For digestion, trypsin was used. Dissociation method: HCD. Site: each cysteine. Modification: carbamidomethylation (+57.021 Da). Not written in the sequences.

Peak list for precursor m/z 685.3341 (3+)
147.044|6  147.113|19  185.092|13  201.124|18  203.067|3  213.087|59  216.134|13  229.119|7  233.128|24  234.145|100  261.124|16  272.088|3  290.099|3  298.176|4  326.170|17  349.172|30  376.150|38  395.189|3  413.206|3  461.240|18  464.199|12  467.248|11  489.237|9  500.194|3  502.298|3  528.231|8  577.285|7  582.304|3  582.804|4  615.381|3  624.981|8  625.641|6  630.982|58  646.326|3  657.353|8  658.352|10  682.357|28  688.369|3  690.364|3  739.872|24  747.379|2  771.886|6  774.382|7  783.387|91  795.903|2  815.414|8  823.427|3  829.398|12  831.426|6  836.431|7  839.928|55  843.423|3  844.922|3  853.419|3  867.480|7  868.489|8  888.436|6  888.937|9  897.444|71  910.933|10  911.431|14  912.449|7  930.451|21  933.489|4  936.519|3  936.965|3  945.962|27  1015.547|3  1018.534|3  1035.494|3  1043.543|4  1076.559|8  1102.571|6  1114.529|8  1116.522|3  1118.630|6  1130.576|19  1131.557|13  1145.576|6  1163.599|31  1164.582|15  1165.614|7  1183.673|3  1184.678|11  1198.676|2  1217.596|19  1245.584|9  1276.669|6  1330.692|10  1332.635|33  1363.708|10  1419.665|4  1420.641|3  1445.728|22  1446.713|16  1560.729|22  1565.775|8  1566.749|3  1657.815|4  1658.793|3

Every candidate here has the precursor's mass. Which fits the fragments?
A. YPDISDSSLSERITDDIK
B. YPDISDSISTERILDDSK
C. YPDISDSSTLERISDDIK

B (YPDISDSISTERILDDSK). Matching b and y ions: 14 for A, 24 for B and 15 for C.

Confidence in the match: secure, 99%
Fragment assignments:
y1	147.113
y2	234.145
y3	349.172
y4	464.199
y5	577.285
y6	690.364
y9	1076.559
y10	1163.599
y10^2+	582.304
y11	1276.669
y12	1363.708
y12^2+	682.357
y13^2+	739.872
y14	1565.775
y14^2+	783.387
y15^2+	839.928
y16^2+	897.444
y17^2+	945.962
y17^3+	630.982
b2	261.124
b3	376.150
b4	489.237
b14^2+	795.903
b15^2+	853.419
b16^2+	910.933
y2-H2O	216.134
y10-H2O	1145.576
y14-H2O^2+	774.382
y16-H2O^2+	888.436
y16-NH3^2+	888.937
y17-H2O^2+	936.965
a2	233.128
a4	461.240
internal PD-CO	185.092
internal IS	201.124
internal SD	203.067
internal PD	213.087
internal DI	229.119
internal SDS-H2O	272.088
internal SDS	290.099
internal PDI	326.170
internal PDIS	413.206
internal PDISD	528.231
y10^2+ 13C	582.804
b16^2+ 13C	911.431